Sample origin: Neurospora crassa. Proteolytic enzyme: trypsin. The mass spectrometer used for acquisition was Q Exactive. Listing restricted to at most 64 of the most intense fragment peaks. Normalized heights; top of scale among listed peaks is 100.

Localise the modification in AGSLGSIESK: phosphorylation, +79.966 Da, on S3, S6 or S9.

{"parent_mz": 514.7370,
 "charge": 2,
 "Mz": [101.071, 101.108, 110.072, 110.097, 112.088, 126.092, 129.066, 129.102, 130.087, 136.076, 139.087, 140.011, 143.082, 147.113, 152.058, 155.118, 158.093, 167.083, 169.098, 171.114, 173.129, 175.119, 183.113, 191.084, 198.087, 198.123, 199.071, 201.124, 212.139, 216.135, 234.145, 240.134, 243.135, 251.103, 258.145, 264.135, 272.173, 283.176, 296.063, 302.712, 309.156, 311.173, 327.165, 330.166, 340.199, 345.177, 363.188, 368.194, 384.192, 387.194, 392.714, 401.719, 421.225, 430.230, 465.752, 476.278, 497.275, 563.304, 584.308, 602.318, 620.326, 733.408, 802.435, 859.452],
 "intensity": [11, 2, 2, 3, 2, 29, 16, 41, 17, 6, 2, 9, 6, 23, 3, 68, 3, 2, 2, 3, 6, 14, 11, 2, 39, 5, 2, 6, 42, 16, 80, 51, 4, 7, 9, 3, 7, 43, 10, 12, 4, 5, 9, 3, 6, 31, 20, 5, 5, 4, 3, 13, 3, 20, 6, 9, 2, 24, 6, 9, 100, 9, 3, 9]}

Site assignment: S3 (AGS(+79.97)LGSIESK). S3, not S6, is consistent with b_3 at 296.063, y_5 at 563.304 and y_6 at 620.326. Supporting ion data: y_2 at 234.145, y_5 at 563.304 and y_6 at 620.326. Fit: S3, not S9.

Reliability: secure
Annotation: y_6 = 620.326 | y_2 = 234.145 | int(LGS-18) = 240.134 | y_1-18 = 129.102 | b_3-98 = 198.087 | y_3-18 = 345.177 | y_5 = 563.304 | y_1 = 147.113 | y_3 = 363.188 | y_9-98^2 = 430.230 | y_1-17 = 130.087 | y_2-18 = 216.135 | b_2 = 129.066 | y_8-98^2 = 401.719 | a_2 = 101.071 | int(SI-18) = 183.113 | b_3 = 296.063 | y_6-18 = 602.318 | y_7 = 733.408 | y_9-98 = 859.452 | int(LGS) = 258.145 | int(SI) = 201.124 | int(SI-28) = 173.129 | precursor-98^2 = 465.752 | b_5-98 = 368.194 | b_4-98 = 311.173 | int(IE) = 243.135 | y_8-98 = 802.435 | int(SIE) = 330.166 | int(LG) = 171.114 | imm. K = 101.108